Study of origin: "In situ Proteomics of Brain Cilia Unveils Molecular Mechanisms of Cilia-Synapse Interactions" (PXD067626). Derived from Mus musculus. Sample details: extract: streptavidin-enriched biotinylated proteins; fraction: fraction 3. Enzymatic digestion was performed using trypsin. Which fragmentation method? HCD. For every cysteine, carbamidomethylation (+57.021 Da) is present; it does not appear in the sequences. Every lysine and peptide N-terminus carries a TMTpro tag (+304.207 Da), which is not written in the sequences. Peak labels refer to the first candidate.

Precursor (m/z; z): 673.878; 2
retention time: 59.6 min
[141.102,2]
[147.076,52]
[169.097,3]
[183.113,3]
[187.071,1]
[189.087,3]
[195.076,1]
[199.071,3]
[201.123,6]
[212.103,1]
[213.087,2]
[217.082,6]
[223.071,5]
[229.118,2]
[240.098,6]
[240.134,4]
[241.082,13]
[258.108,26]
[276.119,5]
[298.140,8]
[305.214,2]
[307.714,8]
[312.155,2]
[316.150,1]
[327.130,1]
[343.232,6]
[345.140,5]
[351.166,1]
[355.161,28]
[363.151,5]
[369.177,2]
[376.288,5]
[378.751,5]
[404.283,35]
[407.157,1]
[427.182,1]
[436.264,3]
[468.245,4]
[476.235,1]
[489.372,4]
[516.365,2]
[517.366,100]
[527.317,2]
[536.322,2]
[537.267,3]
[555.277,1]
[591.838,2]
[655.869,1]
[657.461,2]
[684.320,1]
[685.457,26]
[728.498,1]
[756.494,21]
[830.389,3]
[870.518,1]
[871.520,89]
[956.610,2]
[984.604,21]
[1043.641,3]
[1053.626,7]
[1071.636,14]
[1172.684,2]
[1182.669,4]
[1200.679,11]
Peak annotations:
147.076,y1+ +Q
276.119,y2+ +E
363.151,y3+ +S
476.235,y4+ +L
830.389,y8+
404.283,b1+ +V
517.366,b2+ +I
685.457,b4+ +PA
756.494,b5+ +A
871.520,b6+ +D
984.604,b7+ +L
1071.636,b8+ +S
1200.679,b9+ +E
258.108,y2-H2O+
345.140,y3-H2O+
1053.626,b8-H2O+
1182.669,b9-H2O+
376.288,a1+
489.372,a2+
657.461,a4+
728.498,a5+
956.610,a7+
1043.641,a8+
1172.684,a9+
141.102,int(PA-CO)
169.097,int(PA)
183.113,int(LS-H2O)
187.071,int(AD)
189.087,int(SE-CO)
199.071,int(SE-H2O)
201.123,int(LS)
217.082,int(SE)
229.118,int(DL)
240.134,int(PAA)
298.140,int(DLS-H2O)
316.150,int(DLS)
355.161,int(PAAD)
468.245,int(PAADL)
555.277,int(PAADLS)
305.214,cleaved tag
Peptide call: VIPAADLSEQ
Estimated confidence: high, 99%
Could also be: none in contention
Intensity explained: 88%
Bond coverage: 8 of 9
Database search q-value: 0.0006
Residues the ladder does not order: P3-A4